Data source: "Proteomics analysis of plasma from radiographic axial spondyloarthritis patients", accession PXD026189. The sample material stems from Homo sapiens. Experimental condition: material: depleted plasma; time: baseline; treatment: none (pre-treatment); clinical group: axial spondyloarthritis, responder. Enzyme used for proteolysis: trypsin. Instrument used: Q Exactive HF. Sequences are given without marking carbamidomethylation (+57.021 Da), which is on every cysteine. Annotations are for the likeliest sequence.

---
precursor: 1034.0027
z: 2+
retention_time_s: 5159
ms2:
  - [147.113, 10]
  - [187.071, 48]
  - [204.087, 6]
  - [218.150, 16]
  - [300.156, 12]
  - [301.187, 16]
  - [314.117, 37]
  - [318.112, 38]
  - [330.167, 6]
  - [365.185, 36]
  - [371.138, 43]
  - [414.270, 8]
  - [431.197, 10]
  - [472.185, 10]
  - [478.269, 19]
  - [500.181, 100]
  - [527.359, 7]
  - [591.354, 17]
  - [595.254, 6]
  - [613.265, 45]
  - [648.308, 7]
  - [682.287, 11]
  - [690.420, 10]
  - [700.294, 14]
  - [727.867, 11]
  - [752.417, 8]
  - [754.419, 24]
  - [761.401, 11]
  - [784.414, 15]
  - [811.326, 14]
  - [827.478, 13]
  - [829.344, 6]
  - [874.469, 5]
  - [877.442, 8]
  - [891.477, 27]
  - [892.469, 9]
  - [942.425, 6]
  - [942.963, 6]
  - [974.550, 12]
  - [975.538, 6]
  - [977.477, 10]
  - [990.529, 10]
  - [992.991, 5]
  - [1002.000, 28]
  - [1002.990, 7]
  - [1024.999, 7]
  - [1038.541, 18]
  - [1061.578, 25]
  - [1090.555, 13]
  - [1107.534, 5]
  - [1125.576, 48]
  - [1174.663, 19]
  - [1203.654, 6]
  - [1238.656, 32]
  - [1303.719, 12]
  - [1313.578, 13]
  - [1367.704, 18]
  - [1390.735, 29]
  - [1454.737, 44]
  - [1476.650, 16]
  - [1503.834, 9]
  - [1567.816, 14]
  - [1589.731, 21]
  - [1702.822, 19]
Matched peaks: y1 +K 147.113, y2 +A 218.150, y3 +M(+15.99) 365.185, y4 +I 478.269, y5 +L 591.354, y6 +Y 754.419, y7 +H 891.477, y8 +F 1038.541, y9 +S 1125.576, y10 +L 1238.656, y11 +E 1367.704, y12 +S 1454.737, y12++ 727.867, y13 +L 1567.816, y13++ 784.414, y15++ +GE 877.442, y16++ +M 942.963, b3 +(-17.03)-QAM 314.117, b4 +G 371.138, b5 +E 500.181, b6 +L 613.265, b7 +S 700.294, b8 +E 829.344, b9 +L 942.425, b12 +SFH 1313.578, b13 +Y 1476.650, b14 +L 1589.731, b15 +I 1702.822, y3-CH4SO 301.187, y4-CH4SO 414.270, y6-CH4SO 690.420, y7-CH4SO 827.478, y8-CH4SO 974.550, y9-CH4SO 1061.578, y10-CH4SO 1174.663, y12-CH4SO 1390.735, y13-CH4SO++ 752.417, b6-H2O 595.254, b7-H2O 682.287, b8-H2O 811.326, a5 472.185, prec-CH4SO++ 1002.000, prec-H2O++ 1024.999, internal-GE 187.071, internal-GEL 300.156, internal-MGE 318.112, internal-ELS 330.167, internal-MGEL 431.197
First choice: (-17.03)-QAMGELSELSFHYLIM(+15.99)AK
Confidence: 0.99
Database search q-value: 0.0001; Source protein: Pregnancy zone protein (PZP, P20742); Species: Homo sapiens; Measured neutral mass: 2065.991 Da; Order not shown by the fragments: Q1-A2